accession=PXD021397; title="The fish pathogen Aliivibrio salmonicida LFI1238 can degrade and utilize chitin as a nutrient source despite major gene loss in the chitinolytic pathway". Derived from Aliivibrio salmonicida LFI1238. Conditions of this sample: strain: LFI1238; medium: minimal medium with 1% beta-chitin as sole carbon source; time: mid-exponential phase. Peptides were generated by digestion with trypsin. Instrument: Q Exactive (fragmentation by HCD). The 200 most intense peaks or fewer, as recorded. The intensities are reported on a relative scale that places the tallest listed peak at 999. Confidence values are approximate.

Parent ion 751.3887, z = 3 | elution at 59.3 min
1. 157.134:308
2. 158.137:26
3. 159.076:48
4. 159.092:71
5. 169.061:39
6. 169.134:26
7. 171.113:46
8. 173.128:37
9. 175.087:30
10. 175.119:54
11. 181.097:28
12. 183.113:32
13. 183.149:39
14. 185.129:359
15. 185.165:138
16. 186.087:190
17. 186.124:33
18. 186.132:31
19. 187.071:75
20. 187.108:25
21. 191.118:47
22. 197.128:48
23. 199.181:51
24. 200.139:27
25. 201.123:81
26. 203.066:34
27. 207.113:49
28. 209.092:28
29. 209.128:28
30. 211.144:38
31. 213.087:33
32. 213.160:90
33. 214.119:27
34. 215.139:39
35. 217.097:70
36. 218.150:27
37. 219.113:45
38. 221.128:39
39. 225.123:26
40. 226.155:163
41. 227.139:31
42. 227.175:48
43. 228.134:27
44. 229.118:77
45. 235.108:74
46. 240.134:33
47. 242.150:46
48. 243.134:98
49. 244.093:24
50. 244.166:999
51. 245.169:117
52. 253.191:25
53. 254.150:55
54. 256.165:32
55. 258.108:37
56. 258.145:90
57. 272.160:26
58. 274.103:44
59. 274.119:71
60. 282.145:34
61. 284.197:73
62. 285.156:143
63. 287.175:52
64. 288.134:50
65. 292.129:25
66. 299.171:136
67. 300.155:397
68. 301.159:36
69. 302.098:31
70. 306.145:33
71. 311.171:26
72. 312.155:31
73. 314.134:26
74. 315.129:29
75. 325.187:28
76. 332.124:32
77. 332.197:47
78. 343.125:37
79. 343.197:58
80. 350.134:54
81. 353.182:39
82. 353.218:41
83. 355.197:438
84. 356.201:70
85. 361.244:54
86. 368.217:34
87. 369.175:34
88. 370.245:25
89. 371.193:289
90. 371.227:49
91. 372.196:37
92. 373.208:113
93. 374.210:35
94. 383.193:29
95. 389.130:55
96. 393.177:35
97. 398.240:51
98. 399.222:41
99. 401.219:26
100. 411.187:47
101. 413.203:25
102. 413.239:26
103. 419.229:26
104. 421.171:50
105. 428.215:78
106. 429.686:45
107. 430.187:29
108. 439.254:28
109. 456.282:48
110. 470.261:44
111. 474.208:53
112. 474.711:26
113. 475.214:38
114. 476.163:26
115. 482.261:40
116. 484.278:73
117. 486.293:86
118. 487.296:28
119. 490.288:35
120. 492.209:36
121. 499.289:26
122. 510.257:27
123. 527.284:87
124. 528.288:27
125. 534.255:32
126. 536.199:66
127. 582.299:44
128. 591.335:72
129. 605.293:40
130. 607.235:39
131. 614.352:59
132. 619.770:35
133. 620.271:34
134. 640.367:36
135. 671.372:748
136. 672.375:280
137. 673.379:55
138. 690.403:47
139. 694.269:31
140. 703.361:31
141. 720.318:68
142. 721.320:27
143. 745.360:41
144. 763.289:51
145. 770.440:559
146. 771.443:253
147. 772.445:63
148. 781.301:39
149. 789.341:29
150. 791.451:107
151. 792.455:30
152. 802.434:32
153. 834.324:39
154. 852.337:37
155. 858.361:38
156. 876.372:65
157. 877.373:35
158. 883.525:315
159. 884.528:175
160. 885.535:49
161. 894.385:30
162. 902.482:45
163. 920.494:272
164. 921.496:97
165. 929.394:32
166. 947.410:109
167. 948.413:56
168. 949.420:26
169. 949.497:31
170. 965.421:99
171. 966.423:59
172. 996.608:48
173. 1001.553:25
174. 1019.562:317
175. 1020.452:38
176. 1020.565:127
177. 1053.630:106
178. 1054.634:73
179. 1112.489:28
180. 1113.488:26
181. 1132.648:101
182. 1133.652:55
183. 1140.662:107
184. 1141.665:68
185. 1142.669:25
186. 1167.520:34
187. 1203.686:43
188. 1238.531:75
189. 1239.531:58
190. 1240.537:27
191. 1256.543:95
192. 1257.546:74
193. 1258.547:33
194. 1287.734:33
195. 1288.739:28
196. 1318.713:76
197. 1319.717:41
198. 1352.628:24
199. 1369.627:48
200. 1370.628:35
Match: IAFSDADSSAFSGLLVGQLEPK
Confidence: confident, 99%
PTMs: none
Chemical formula: C101H158N24O34
Monoisotopic mass: 2251.1372 Da
Precursor error: +3.1 ppm
Bond coverage: 18 of 21
Protein's organism: Aliivibrio salmonicida
Observed mass: 2251.144 Da
Order not shown by the fragments: I1-A2, P21-K22
Assignments: a2 = 157.134, a2 isotope = 158.137, int SA = 159.076, int GL = 171.113, b2 = 185.129, int LV-CO = 185.165, int GQ = 186.087, int DA = 187.071, y3++ = 187.108, int AF-CO = 191.118, int LL-CO = 199.181, int SD = 203.066, int FS-CO = 207.113, int LV = 213.160, int LE-CO = 215.139, int FS-H2O = 217.097, int AF = 219.113, int LE-H2O = 225.123, y2-H2O = 226.155, y2-NH3 = 227.139, int LL = 227.175, int FS = 235.108, int SGL-H2O = 240.134, int QL = 242.150, int LE = 243.134, y2 = 244.166, y2 isotope = 245.169, int SGL = 258.145, int SDA = 274.103, int FSG-H2O = 274.119, int GLL = 284.197, int VGQ = 285.156, int AFS-H2O = 288.134, int FSG = 292.129, int GQL = 299.171, int DAD = 302.098, int AFS = 306.145, int FSD-H2O = 332.124, b3 = 332.197, int FSD = 350.134, int QLE-H2O = 353.182, y3-H2O = 355.197, y3-H2O isotope = 356.201, int QLE = 371.193, int SGLL = 371.227, int QLE isotope = 372.196, y3 = 373.208, y3 isotope = 374.210, int SDAD = 389.130, int SSAF = 393.177, int LVGQ = 398.240, b4-H2O = 401.219, b4 = 419.229, int AFSD = 421.171, int GQLE = 428.215, y4 = 486.293, y4 isotope = 487.296, b5 = 534.255, b6 = 605.293, y5 = 614.352, y6 = 671.372, y6 isotope = 672.375, y6 2nd isotope = 673.379, b7 = 720.318, b7 isotope = 721.320, y7 = 770.440, y7 isotope = 771.443, y7 2nd isotope = 772.445, b8-H2O = 789.341, b9-H2O = 876.372, b9-H2O isotope = 877.373, y8 = 883.525, y8 isotope = 884.528, y8 2nd isotope = 885.535, b9 = 894.385, b10-H2O = 947.410, b10-H2O isotope = 948.413, b10-H2O 2nd isotope = 949.420, b10 = 965.421, b10 isotope = 966.423, y9 = 996.608, y10 = 1053.630, y10 isotope = 1054.634, b11 = 1112.489, b11 isotope = 1113.488, y11 = 1140.662, y11 isotope = 1141.665, y11 2nd isotope = 1142.669, b13-H2O = 1238.531, b13-H2O isotope = 1239.531, b13-H2O 2nd isotope = 1240.537, b13 = 1256.543, b13 isotope = 1257.546, b13 2nd isotope = 1258.547, y12 = 1287.734, y12 isotope = 1288.739, b14 = 1369.627, b14 isotope = 1370.628